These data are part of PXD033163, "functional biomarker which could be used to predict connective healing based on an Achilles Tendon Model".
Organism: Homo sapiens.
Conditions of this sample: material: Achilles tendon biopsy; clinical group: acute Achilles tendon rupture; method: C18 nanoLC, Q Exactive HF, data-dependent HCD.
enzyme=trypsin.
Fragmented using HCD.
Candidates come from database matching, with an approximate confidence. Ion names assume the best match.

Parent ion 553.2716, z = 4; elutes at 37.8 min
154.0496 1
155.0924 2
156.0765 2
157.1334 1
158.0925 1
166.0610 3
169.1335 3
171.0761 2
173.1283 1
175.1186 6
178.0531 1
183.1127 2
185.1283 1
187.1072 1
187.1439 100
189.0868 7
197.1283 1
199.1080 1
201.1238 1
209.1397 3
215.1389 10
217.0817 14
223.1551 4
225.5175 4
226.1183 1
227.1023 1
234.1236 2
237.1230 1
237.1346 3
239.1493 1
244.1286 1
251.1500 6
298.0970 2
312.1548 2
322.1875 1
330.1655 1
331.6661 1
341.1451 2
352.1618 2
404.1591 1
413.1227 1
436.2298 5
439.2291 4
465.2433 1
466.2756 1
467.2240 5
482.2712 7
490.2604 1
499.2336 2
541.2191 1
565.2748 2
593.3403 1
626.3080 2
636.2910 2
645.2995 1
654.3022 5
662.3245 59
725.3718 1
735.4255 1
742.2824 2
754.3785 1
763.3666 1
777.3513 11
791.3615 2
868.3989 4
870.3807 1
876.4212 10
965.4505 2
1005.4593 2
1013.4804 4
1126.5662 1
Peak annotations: y1 +R 175.1186 | y2 +F 322.1875 | y3 +N 436.2298 | y4 +E 565.2748 | y5 +P 662.3245 | y5^2 331.6661 | y6 +D 777.3513 | y7 +V 876.4212 | y8 +H 1013.4804 | y9 +L 1126.5662 | b2 +TL 215.1389 | y1-NH3 158.0925 | y5-NH3 645.2995 | b2-H2O 197.1283 | a2 187.1439 | internal LS-CO 173.1283 | internal LS-H2O 183.1127 | internal SE-CO 189.0868 | internal PE-CO 199.1080 | internal LS 201.1238 | internal HV-CO 209.1397 | internal SE 217.0817 | internal LH-CO 223.1551 | internal PE 227.1023 | internal HV 237.1346 | internal DK 244.1286 | internal LH 251.1500 | internal HC(cam) 298.0970 | internal VDP 312.1548 | internal LSE 330.1655 | internal PEN 341.1451 | internal HVD 352.1618 | internal C(cam)DK 404.1591 | internal HC(cam)D 413.1227 | internal LHVD 465.2433 | internal SELH 467.2240 | internal HC(cam)DK 541.2191
Candidate: TLSELHC(cam)DKLHVDPENFR, probability 0.99
Mods: carbamidomethylation on C7
Calculated monoisotopic mass: 2209.0586 Da
Share of listed intensity explained: 80%
From protein: Hemoglobin subunit beta (HBB, P68871)
Protein's organism: Homo sapiens
Neutral mass: 2209.057 Da
Specificity: one end was not made by the enzyme
Stretches of unproven order: T1-L2, S3-K9